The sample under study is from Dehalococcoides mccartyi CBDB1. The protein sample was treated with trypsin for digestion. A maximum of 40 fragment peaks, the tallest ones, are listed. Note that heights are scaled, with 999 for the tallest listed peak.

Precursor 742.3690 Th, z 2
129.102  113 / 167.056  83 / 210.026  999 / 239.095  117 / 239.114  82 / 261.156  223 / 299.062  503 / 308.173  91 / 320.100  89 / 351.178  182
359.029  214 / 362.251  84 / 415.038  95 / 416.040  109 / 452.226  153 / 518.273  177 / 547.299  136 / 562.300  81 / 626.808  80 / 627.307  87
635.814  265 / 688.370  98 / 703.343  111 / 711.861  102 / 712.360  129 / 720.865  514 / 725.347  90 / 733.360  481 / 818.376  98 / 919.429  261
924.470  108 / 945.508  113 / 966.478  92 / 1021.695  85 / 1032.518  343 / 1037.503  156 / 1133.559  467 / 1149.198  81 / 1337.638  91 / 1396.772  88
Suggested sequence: [Carbamyl]-GIHTLTANDAWNK (0.75)
Neutral mass: 1482.723 Da
Matched peaks: y_1-H2O 129.102, int(HT) 239.114, y_2 261.156, b_3 351.178, b_4 452.226, y_4 518.273, b_5-H2O 547.299, y_11-H2O 2+ 626.808, y_11-NH3 2+ 627.307, y_11 2+ 635.814, parent-H2O 2+ 733.360, y_7 818.376, y_8 919.429, y_9 1032.518, b_10 1037.503, y_10 1133.559, b_12 1337.638